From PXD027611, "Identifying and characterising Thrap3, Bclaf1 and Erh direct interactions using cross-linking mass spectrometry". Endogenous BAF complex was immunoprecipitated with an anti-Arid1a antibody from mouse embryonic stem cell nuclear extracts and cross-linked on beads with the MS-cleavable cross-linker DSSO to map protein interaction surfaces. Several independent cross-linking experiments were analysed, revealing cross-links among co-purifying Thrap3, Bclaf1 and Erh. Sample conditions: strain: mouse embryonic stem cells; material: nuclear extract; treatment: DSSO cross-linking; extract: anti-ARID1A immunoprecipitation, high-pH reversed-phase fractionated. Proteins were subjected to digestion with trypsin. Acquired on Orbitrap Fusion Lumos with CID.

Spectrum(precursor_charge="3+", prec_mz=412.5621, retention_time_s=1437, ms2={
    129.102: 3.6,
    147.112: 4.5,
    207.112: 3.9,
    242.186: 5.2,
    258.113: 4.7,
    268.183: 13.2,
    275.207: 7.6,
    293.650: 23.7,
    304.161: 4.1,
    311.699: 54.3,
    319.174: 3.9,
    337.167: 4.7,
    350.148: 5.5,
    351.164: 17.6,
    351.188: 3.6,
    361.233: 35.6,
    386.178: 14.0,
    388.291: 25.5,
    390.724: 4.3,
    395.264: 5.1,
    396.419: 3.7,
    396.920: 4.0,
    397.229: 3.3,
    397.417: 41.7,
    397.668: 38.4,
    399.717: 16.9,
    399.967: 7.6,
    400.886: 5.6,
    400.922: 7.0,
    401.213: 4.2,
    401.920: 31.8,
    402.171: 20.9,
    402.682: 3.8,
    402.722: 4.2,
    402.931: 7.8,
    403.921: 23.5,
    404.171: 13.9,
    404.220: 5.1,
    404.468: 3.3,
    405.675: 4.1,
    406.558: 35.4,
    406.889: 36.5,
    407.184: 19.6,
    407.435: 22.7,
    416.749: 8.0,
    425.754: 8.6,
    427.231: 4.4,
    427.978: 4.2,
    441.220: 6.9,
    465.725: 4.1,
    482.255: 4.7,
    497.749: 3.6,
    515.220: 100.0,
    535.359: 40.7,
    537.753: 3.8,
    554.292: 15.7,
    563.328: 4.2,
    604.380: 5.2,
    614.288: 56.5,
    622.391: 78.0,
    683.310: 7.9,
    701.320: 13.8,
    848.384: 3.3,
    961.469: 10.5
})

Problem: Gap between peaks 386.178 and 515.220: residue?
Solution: The interval measures 129.042 and matches glutamate (E), residue mass 129.043.

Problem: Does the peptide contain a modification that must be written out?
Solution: No modification to report.

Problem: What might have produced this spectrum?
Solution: NRDEVSFIKK [almost certain, 99%]

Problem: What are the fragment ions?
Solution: 129.102: y1-H2O, 147.112: y1, 242.186: int(IK), 258.113: b4 2+, 268.183: y4 2+, 275.207: y2, 311.699: y5 2+, 351.164: b6 2+, 361.233: y6 2+, 386.178: b3, 388.291: y3, 406.558: parent-H2O 3+, 406.889: parent-NH3 3+, 416.749: y7-H2O 2+, 425.754: y7 2+, 515.220: b4, 535.359: y4, 604.380: y5-H2O, 614.288: b5, 622.391: y5, 683.310: b6-H2O, 701.320: b6, 848.384: b7, 961.469: b8

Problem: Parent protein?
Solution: U11/U12 small nuclear ribonucleoprotein 25 kDa protein (Snrnp25, Q8VIK1), residues 110 to 119.

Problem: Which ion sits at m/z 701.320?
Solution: m/z 701.320 is b6: the first 6 residues (NRDEVS), charge 1+.